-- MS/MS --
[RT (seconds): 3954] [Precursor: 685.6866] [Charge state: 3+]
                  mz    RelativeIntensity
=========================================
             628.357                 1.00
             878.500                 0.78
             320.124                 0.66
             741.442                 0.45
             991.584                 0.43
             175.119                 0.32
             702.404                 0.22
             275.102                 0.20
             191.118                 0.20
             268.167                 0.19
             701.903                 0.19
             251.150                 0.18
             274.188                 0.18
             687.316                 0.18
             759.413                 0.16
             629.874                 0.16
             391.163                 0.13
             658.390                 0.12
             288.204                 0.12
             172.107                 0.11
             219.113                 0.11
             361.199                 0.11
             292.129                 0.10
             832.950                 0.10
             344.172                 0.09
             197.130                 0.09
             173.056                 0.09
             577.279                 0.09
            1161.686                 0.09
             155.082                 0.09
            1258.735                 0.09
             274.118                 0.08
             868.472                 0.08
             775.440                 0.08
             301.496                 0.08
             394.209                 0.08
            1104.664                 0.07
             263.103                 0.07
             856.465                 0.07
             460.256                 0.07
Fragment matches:
175.119: y(1) +R
361.199: y(2) +W
628.357: y(5) +PAV
741.442: y(6) +L
878.500: y(7) +H
991.584: y(8) +L
1104.664: y(9) +L
1161.686: y(10) +G
1258.735: y(11) +P
629.874: y(11)++
658.390: y(12)++ +G
701.903: y(13)++ +S
759.413: y(14)++ +D
832.950: y(15)++ +F
868.472: y(16)++ +A
173.056: b(2) +DG
320.124: b(3) +F
391.163: b(4) +A
344.172: y(2)-NH3
292.129: a(3)
155.082: int(GP)
191.118: int(FA-CO)
219.113: int(FA)
251.150: int(LH)
263.103: int(FD)
268.167: int(PGL)
702.404: y(13)++ iso1
Best hit: DGFAFDSGPGLLHLPAVWR
Confidence: almost certain, 99%
PTMs: none; Molecular formula: C97H139N25O25; Calculated monoisotopic mass: 2054.0374 Da; Error: +0.3 ppm; Share of listed intensity explained: 82%; Backbone bonds with an ion: 15 of 18

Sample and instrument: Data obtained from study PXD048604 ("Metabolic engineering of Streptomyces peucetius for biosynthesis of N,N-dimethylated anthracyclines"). In terms of species, the sample is from Streptomyces peucetius subsp. caesius. The proteins had been digested by trypsin. Instrument: Q Exactive HF, HCD.